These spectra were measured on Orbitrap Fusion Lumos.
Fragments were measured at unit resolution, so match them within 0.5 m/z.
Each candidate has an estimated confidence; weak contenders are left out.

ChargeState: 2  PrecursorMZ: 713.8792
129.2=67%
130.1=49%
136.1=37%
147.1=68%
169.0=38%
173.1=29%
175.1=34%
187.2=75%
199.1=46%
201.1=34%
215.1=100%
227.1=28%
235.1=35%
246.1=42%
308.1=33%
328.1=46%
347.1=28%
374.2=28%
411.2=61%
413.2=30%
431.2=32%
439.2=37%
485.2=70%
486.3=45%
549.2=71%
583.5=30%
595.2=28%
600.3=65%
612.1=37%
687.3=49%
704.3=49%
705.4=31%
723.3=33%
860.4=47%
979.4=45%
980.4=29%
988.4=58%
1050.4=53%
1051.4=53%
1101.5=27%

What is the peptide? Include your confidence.
(-nh3)-QTLIQHFQAMVK [0.99]

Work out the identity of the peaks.
y1 +K	147.1
y2 +V	246.1
y6	723.3
y7 +H	860.4
y8 +Q	988.4
y9 +I	1101.5
b4	439.2
b6 +QH	704.3
b8 +FQ	979.4
b9 +A	1050.4
b3-H2O	308.1
b5-H2O	549.2
a4	411.2
y7++ or y4-NH3	431.2
b8 13C	980.4